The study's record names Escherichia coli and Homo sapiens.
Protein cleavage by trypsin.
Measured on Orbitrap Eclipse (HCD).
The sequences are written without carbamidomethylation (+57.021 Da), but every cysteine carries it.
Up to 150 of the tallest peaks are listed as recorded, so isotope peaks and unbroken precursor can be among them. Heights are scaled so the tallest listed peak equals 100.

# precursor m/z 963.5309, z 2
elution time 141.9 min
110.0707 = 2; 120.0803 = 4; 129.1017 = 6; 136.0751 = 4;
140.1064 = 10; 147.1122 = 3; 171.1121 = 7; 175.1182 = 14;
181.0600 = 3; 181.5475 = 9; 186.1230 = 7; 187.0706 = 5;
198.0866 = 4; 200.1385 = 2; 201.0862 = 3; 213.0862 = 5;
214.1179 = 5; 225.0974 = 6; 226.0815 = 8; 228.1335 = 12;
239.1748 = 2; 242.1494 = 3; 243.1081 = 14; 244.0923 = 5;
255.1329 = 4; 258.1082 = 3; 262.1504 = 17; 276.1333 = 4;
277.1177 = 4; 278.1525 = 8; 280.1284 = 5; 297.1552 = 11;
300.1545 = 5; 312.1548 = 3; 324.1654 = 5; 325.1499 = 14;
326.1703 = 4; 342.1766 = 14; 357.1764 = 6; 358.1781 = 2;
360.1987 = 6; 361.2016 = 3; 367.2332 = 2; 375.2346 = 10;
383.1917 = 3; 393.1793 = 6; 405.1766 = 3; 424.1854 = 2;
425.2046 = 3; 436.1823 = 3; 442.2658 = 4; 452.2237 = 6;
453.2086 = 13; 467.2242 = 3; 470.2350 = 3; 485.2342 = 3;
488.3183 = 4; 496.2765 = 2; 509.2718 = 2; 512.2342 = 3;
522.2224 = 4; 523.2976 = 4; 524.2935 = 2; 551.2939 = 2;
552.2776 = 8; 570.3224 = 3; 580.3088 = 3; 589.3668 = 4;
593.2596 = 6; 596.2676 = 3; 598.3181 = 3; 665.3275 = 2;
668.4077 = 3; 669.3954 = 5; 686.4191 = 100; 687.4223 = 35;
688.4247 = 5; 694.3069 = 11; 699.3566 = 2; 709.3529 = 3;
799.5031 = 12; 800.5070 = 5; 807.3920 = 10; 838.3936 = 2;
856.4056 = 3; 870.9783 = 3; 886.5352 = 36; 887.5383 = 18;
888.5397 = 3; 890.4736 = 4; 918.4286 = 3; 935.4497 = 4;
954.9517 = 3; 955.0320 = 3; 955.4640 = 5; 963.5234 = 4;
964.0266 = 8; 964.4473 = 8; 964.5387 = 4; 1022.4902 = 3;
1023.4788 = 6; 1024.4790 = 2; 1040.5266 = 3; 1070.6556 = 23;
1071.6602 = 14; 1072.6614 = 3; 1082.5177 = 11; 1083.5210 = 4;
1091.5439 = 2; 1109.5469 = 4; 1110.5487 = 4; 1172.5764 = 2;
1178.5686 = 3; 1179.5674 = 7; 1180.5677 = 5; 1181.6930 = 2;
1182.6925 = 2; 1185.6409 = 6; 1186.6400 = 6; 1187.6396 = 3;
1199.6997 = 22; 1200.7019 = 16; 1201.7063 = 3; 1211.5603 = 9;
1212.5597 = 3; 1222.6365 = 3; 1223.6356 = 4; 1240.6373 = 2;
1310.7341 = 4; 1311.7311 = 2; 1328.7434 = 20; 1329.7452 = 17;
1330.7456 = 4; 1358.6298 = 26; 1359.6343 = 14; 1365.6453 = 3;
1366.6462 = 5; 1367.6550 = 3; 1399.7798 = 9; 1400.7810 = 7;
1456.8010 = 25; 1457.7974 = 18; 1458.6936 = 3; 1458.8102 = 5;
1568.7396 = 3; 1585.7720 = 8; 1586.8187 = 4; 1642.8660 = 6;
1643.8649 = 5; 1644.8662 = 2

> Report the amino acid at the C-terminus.
Arginine, symbol R.

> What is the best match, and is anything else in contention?
LGLGEGAEEK[Propionyl]SIPTLISR
Conf.: highly likely
Other contenders: none found

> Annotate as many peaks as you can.
175.12 y1, 262.15 y2, 375.23 y3, 488.32 y4, 589.37 y5, 686.42 y6, 799.50 y7, 886.54 y8, 1070.66 y9, 1199.70 y10, 1328.74 y11, 1399.78 y12, 1456.80 y13, 1642.87 y15, 171.11 b2, 598.32 b7, 856.41 b9, 1040.53 b10, 1240.64 b12, 668.41 y6-18, 669.40 y6-17, 1181.69 y10-18, 1310.73 y11-18, 509.27 b6-18, 580.31 b7-18, 709.35 b8-18, 838.39 b9-18, 1109.55 b11-18, 1222.64 b12-18, 570.32 a7, 963.52 precursor^2+, 187.07 int(GE), 201.09 int(AE), 226.08 int(GEG-18), 228.13 int(GLG), 244.09 int(GEG), 258.11 int(EGA), 300.15 int(LGE), 357.18 int(GLGE), 358.18 int(GLGE) iso1, 687.42 y6 iso1, 688.42 y6 iso2, 800.51 y7 iso1, 887.54 y8 iso1, 888.54 y8 iso2, 964.03 precursor^2+ iso1, 1071.66 y9 iso1, 1072.66 y9 iso2, 1110.55 b11-18 iso1, 1182.69 y10-18 iso1, 1200.70 y10 iso1, 1201.71 y10 iso2, 1223.64 b12-18 iso1, 1311.73 y11-18 iso1, 1329.75 y11 iso1, 1330.75 y11 iso2, 1400.78 y12 iso1, 1457.80 y13 iso1, 1458.81 y13 iso2, 1643.86 y15 iso1, 1644.87 y15 iso2